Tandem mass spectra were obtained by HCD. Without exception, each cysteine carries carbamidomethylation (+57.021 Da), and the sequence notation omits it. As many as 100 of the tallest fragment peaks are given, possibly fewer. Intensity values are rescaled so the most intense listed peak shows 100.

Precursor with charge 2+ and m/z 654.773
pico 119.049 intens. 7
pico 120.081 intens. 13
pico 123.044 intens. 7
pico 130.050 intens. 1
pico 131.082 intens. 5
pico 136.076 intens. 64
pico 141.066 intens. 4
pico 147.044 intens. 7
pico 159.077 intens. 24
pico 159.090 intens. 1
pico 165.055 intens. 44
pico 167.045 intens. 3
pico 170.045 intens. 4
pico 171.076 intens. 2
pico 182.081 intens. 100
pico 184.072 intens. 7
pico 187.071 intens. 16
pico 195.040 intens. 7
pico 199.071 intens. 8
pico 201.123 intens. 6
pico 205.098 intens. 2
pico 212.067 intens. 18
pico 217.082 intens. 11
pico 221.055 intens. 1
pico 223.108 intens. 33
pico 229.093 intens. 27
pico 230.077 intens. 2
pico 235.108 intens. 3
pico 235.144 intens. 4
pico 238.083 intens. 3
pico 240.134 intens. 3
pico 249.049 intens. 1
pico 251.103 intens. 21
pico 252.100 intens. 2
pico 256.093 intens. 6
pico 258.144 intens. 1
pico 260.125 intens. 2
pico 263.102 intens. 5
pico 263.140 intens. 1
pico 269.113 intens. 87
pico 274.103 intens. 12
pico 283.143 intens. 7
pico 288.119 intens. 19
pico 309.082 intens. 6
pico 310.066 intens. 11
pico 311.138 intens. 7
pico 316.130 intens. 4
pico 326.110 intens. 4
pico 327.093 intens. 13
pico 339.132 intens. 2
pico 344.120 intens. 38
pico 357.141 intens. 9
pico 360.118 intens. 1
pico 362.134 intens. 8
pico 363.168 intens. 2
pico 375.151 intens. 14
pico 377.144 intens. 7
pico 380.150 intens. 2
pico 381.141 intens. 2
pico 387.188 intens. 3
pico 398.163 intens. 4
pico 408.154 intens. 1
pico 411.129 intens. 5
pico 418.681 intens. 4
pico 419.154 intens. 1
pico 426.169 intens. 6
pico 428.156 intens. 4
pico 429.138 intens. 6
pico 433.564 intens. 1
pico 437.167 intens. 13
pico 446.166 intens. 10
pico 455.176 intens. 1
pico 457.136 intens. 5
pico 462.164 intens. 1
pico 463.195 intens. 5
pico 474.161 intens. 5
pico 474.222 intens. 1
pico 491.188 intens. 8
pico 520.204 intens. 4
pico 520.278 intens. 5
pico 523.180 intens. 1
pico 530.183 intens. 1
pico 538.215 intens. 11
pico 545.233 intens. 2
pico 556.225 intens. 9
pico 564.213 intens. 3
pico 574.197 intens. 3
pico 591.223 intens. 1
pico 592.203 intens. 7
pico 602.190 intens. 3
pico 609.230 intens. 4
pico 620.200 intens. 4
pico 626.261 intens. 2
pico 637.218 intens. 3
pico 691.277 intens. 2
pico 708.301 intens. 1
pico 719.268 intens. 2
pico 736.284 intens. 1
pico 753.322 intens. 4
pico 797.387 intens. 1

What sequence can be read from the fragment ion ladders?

The precursor ion (m/z 654.773, charge 2+) has a neutral mass of 1307.531 Da.

The y series goes from the C-terminus, and its starting value is water plus a proton (19.018):
y1 182.081: +163.063 = Y
y2 269.113: +87.032 = S
y 455.176: +186.063 = tentatively W, or A + D, or E + G, order unknown
y 556.225: +101.049 = T
From the final y ion to the full peptide (MH+): 752.31 = a gap that this step does not resolve

Start at 1.007 (a proton) and follow the b series from the N-terminus:
b2 229.093: +228.086 = tentatively M + P, or N + N, order unknown
b3 344.120: +115.027 = D
b4 491.188: +147.068 = F
b6 753.322: +262.134 = tentatively V + Y, order unknown

Partial sequence: <gap 228.086>DF<gap 262.134>T<gap 186.063>SY.

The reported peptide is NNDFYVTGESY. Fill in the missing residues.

- NN: calculated 228.086, observed 228.086
- YV: calculated 262.132, observed 262.134
- GE: calculated 186.064, observed 186.063
Calculated mass 1307.531 Da; observed 1307.531 Da.

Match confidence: 0.99
Fragment ions:
y1	182.081
y2	269.113
y4	455.176
y5	556.225
b2	229.093
b3	344.120
b4	491.188
b6	753.322
y2-H2O	251.103
y4-H2O	437.167
y5-H2O	538.215
b2-NH3	212.067
b3-H2O	326.110
b3-NH3	327.093
b4-NH3	474.161
a4	463.195
int. TG-CO	131.082
int. TG-H2O	141.066
int. TG	159.077
int. GE	187.071
int. ES-H2O	199.071
int. VT	201.123
int. ES	217.082
int. ND	230.077
int. DF-CO	235.108
int. YV-CO	235.144
int. VTG-H2O	240.134
int. GES-H2O	256.093
int. VTG	258.144
int. DF	263.102
int. YV	263.140
int. GES	274.103
int. FY-CO	283.143
int. TGE	288.119
int. FY	311.138
int. TGES	375.151
int. NDF	377.144
int. VTGE	387.188
int. DFY	426.169
Imm-F	120.081
Imm-Y	136.076